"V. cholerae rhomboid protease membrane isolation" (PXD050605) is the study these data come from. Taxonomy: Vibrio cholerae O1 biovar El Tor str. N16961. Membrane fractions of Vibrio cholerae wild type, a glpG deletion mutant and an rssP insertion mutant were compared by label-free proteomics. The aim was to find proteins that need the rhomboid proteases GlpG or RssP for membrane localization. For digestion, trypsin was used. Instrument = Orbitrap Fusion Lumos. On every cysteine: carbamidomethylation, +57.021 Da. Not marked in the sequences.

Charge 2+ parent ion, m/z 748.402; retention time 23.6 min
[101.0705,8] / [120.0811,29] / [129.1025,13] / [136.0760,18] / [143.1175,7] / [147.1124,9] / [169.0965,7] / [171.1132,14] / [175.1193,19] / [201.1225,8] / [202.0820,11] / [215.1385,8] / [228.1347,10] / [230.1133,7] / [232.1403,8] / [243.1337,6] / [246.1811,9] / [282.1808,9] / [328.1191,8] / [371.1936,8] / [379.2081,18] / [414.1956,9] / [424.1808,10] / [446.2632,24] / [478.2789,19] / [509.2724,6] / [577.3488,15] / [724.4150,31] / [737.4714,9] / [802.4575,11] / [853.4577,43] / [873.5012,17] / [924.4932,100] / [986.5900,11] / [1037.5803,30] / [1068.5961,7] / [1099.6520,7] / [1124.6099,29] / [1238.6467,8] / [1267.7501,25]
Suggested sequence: LGSNSLAEFVVFGR
Est. probability: 99%
Competing matches: none found
Mods: none | Chemical formula: C68H106N18O20 | Cleavages seen: 12 of 13
Fragment ions: 120.08 -> Imm-F, 143.12 -> a2, 171.11 -> b2, 175.12 -> y1, 201.12 -> internal SL, 202.08 -> internal SN, 232.14 -> y2, 379.21 -> y3, 478.28 -> y4, 577.35 -> y5, 724.42 -> y6, 853.46 -> y7, 924.49 -> y8, 1037.58 -> y9, 1124.61 -> y10, 1238.65 -> y11